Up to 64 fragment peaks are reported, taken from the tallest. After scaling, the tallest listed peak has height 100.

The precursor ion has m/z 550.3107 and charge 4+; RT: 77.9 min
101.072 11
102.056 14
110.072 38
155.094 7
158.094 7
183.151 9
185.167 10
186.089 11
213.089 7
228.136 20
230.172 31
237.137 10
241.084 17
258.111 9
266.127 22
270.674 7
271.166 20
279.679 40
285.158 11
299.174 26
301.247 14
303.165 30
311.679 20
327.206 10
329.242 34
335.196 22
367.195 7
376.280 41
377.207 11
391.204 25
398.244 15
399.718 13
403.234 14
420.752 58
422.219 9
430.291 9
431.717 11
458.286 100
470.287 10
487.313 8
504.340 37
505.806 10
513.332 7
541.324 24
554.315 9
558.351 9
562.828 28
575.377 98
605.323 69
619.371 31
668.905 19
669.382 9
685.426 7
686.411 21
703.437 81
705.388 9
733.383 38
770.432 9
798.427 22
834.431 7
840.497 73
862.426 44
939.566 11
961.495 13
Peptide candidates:
- (+229.16)-VEM(+15.99)QEVINAVHQAQK(+229.16) 0.99
Modifications: a TMT 6/10/11-plex tag on the N-terminus, oxidation on M3 and a TMT 6/10/11-plex tag on K15
Elemental formula: C89[13C]8H162N24[15N]2O29S
Monoisotopic mass: 2197.1931 Da
Precursor mass error: +9.4 ppm
Intensity explained: 83%
Bonds covered: 14 of 14
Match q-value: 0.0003
Protein's organism: Desulfitobacterium hafniense
Assignments: 376.280 y1; 504.340 y2; 575.377 y3; 703.437 y4; 840.497 y5; 420.752 y5++; 939.566 y6; 470.287 y6++; 505.806 y7++; 562.828 y8++; 619.371 y9++; 668.905 y10++; 329.242 b1; 458.286 b2; 605.323 b3; 733.383 b4; 862.426 b5; 961.495 b6; 487.313 y2-NH3; 558.351 y3-NH3; 279.679 y3-NH3++; 685.426 y4-H2O; 686.411 y4-NH3; 554.315 y8-NH3++; 541.324 b3-CH4SO; 669.382 b4-CH4SO; 798.427 b5-CH4SO; 301.247 a1; 430.291 a2; 705.388 a4; 834.431 a5; 158.094 int(NA-CO); 186.089 int(NA); 228.136 int(IN); 237.137 int(VH); 258.111 int(QE); 266.127 int(HQ); 285.158 int(NAV); 299.174 int(INA); 327.206 int(VIN); 398.244 int(VINA); 422.219 int(NAVH); 101.072 Imm-Q; 102.056 Imm-E; 110.072 Imm-H; 230.172 whole tag

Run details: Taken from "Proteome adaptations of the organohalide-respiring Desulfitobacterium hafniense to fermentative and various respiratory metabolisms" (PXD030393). Derived from Desulfitobacterium hafniense DCB-2. Conditions of this sample: strain: DCB-2; material: cells; extract: OFF-Gel peptide fraction; fraction: 05. The proteins underwent trypsin digestion. Mass spectrometer: Orbitrap Fusion Lumos. Fragmentation method: HCD.